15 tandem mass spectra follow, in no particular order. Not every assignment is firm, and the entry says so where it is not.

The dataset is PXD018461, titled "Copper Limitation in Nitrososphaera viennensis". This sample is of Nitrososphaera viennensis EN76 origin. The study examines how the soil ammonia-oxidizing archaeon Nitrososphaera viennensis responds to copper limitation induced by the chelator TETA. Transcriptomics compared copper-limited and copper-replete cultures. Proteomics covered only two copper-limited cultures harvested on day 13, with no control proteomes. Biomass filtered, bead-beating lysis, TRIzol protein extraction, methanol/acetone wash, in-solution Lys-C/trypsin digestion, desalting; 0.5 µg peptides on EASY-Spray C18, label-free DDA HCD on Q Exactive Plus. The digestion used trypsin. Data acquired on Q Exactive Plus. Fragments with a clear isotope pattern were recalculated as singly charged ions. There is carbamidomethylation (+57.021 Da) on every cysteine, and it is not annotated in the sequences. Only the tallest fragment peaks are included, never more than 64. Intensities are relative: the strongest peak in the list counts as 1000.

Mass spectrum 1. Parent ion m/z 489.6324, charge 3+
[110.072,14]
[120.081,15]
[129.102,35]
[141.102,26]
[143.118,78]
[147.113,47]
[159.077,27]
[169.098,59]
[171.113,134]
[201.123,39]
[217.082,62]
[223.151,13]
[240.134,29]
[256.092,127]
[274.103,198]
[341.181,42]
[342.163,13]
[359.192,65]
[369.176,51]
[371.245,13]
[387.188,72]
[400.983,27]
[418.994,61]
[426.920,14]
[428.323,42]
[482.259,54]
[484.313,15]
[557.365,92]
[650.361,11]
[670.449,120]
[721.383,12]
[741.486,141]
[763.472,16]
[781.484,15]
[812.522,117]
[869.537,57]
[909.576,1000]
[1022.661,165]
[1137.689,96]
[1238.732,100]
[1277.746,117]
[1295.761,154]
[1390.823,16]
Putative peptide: unknown
Observed mass: 1465.875 Da

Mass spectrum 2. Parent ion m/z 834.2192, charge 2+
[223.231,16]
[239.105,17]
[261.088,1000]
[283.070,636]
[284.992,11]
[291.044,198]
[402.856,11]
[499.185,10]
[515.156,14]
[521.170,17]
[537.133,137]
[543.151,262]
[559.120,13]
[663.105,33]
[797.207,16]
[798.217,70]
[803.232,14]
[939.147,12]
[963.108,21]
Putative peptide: unassigned
Observed mass: 1666.424 Da

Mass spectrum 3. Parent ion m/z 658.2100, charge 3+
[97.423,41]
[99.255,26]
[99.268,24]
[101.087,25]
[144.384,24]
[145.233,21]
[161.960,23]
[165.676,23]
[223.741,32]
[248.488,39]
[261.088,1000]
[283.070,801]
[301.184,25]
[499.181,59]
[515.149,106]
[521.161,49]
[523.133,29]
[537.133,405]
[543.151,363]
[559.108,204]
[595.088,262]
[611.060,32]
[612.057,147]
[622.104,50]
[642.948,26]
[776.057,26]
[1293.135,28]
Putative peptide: unidentified
Observed mass: 1971.608 Da

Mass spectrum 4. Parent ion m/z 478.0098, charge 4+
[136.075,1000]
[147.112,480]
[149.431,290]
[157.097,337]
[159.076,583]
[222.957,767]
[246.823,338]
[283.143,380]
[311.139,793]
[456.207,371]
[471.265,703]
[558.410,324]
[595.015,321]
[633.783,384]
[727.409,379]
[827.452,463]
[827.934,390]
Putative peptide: PSAAEILRDYLQNKYK
Match probability: 0.55
Other candidates: -
Observed mass: 1908.010 Da
Explained peaks:
* 136.075 = imm Y
* 147.112 = y1
* 157.097 = a2
* 456.207 = b5
* 727.409 = y11²⁺
* 827.452 = y13²⁺

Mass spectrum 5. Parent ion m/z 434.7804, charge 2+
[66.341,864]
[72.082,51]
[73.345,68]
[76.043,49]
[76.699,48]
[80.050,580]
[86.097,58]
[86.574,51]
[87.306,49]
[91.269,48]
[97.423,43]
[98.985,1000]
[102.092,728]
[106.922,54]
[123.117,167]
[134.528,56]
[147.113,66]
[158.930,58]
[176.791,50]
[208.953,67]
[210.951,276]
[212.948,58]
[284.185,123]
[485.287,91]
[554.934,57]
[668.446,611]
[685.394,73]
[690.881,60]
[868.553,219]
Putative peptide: no peptide assigned
Observed mass: 867.546 Da

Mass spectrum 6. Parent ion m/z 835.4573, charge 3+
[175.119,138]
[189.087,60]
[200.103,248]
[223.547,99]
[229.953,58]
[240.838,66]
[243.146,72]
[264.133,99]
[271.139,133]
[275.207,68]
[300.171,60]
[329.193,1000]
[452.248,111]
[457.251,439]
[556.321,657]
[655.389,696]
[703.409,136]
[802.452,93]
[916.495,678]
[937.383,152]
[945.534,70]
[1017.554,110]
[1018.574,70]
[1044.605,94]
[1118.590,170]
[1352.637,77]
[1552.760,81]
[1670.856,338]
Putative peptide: unidentified
Observed mass: 2503.350 Da

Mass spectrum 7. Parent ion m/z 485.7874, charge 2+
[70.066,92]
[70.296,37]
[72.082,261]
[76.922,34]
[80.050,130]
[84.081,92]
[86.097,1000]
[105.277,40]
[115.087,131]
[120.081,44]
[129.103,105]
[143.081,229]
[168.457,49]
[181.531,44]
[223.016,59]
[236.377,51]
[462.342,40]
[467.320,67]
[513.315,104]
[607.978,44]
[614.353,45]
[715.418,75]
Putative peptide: KRPGIGETI
Match probability: 0.60
Other candidates: -
Observed mass: 969.560 Da
Explained peaks:
* 70.066 = imm P
* 84.081 = imm K-NH3
* 86.097 = imm L/I

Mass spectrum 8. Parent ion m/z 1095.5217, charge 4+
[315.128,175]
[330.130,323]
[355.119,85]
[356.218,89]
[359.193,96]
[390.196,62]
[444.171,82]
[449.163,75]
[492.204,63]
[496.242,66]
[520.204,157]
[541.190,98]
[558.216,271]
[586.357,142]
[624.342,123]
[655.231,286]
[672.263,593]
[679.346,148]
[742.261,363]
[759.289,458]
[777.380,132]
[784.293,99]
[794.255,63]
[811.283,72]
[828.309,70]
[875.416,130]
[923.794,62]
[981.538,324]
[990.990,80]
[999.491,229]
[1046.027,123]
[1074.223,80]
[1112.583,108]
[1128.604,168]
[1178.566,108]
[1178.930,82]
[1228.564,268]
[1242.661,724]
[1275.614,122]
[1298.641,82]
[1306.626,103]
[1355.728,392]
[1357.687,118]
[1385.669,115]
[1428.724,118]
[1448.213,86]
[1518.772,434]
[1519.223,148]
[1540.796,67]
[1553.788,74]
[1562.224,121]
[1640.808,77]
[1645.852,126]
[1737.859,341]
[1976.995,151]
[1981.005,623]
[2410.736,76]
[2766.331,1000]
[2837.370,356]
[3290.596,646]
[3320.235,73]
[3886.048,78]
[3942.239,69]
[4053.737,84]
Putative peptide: (+42.01)-SAENNNSSPASPTPQPHQQQQQPTTYYLNFTFFKVDPK
Match probability: 0.90
Other candidates: -
Modified residues: acetylation on the N-terminus
Chemical formula: C195H284N52O64
Explained intensity: 51%
Source protein: Putative chlorite dismutase (NVIE_029620, A0A060HQ41)
Observed mass: 4378.058 Da
Order not fixed by the main ion series: S1-E3, P9-Q22, P23-Y26, T31-F33, K34-V35, D36-K38
Explained peaks:
* 315.128 = internal-AEN
* 330.130 = b3
* 359.193 = y3
* 444.171 = b4
* 541.190 = b5-NH3
* 558.216 = b5
* 586.357 = y5
* 655.231 = b6-NH3
* 672.263 = b6
* 742.261 = b7-NH3
* 759.289 = b7
* 828.309 = b8-H2O
* 981.538 = y8
* 990.990 = y16²⁺
* 1046.027 = y17-H2O²⁺
* 1128.604 = y9
* 1178.566 = y30³⁺
* 1242.661 = y10
* 1355.728 = y11
* 1518.772 = y12
* 1981.005 = y16
* 2837.370 = y23-H2O

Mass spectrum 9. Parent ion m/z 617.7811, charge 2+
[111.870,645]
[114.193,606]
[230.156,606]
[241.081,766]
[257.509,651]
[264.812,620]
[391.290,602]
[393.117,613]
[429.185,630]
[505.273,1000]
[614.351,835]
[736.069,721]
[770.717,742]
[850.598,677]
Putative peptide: (+42.01)-SEQDEVTQTR
Match probability: 0.60
Other candidates: -
Observed mass: 1233.548 Da
Explained peaks:
* 241.081 = b2-H2O
* 505.273 = y4

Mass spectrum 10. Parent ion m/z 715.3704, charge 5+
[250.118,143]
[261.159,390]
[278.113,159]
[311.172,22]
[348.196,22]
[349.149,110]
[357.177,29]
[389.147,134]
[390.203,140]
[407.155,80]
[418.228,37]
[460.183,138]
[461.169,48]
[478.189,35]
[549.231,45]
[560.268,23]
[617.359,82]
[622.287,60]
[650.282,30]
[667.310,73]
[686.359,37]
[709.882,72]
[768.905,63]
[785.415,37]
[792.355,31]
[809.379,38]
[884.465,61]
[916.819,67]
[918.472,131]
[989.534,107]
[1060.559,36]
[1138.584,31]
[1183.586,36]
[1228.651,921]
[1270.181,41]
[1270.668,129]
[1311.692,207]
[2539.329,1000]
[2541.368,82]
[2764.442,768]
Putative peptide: no reliable match
Observed mass: 3571.816 Da

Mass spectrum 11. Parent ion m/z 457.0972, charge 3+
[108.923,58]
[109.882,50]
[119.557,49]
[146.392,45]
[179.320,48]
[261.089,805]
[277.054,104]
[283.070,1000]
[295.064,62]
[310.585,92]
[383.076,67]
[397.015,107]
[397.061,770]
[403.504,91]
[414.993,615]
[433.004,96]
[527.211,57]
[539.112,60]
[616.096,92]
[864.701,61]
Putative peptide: unassigned
Observed mass: 1368.270 Da

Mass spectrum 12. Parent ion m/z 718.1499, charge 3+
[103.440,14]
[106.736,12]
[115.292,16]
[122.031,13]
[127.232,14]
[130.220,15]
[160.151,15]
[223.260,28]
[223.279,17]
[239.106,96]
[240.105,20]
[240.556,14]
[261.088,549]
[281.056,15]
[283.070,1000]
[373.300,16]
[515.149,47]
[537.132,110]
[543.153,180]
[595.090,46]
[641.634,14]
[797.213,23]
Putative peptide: no peptide assigned
Observed mass: 2151.428 Da

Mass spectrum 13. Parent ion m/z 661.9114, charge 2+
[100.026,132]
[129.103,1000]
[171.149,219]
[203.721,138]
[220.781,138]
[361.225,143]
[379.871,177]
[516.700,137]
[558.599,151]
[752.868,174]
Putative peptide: KLAQGLVVLEPR
Match probability: 0.60
Other candidates: -
Observed mass: 1321.808 Da
Explained peaks: none made

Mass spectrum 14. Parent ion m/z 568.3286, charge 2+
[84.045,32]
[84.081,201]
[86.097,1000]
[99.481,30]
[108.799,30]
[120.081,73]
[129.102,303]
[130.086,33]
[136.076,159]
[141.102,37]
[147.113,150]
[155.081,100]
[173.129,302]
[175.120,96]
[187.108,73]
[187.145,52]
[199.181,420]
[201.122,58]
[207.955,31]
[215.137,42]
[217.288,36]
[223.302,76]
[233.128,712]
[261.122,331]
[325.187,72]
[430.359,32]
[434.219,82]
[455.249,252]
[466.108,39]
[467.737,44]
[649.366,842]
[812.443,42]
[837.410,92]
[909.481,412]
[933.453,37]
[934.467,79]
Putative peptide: IIPYPYTLR
Match probability: 0.65
Other candidates: -
Observed mass: 1134.643 Da
Explained peaks:
* 86.097 = imm L/I
* 136.076 = imm Y
* 175.120 = y1
* 187.145 = internal-TL-CO
* 199.181 = a2
* 215.137 = internal-TL
* 233.128 = internal-PY-CO
* 261.122 = internal-PY
* 325.187 = y5²⁺
* 455.249 = y7²⁺
* 649.366 = y5
* 812.443 = y6
* 909.481 = y7

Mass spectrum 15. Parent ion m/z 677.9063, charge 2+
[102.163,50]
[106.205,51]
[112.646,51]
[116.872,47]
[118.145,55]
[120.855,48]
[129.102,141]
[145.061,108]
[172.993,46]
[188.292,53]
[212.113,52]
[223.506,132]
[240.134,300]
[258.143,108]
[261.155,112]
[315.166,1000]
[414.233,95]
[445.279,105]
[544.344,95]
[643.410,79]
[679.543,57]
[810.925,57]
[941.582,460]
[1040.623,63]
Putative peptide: KPDIKIIGVESR
Match probability: 0.50
Other candidates: -
Observed mass: 1353.798 Da
Explained peaks: none made